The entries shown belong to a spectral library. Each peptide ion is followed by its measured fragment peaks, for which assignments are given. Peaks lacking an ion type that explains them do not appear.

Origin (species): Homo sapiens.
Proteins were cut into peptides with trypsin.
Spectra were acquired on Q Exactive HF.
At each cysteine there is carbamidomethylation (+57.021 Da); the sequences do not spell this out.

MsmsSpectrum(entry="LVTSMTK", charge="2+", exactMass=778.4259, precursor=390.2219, mz=[129.103, 130.087, 147.114, 161.093, 185.166, 189.088, 205.101, 213.161, 219.081, 230.151, 233.097, 248.162, 302.118, 320.129, 361.192, 379.203, 421.177, 448.226, 466.236, 549.273, 567.284, 633.337, 648.342, 666.352], intensity=[15, 6, 16, 3, 100, 9, 3, 15, 2, 11, 5, 41, 11, 7, 3, 16, 7, 3, 16, 8, 71, 3, 6, 20], label=["y1-H2O", "y1-NH3", "y1", "int. TS-CO", "a2", "int. TS", "int. MT-CO", "b2", "int. SM", "y2-H2O", "int. MT", "y2", "int. TSM-H2O", "int. TSM", "y3-H2O", "y3", "int. TSMT", "y4-H2O", "y4", "y5-H2O", "y5", "b6", "y6-H2O", "y6"])
Conf.: 99%

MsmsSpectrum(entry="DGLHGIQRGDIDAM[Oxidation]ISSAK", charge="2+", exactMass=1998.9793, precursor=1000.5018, mz=[110.072, 129.103, 130.087, 147.113, 305.184, 392.215, 423.200, 505.298, 659.376, 674.836, 723.376, 748.353, 910.990, 942.992, 968.503, 991.493, 1049.520, 1162.593, 1277.629, 1495.698], intensity=[12, 13, 4, 9, 7, 12, 4, 5, 7, 10, 8, 23, 16, 10, 100, 12, 8, 5, 15, 5], label=["immonium H", "y1-H2O", "y1-NH3", "y1", "y3", "y4", "b4", "y5", "y7-CH4SO", "b13^2", "y7", "b14^2", "y18-CH4SO^2", "y18^2", "parent-CH4SO^2", "parent-H2O^2", "b10", "b11", "b12", "b14"])
Conf.: 99%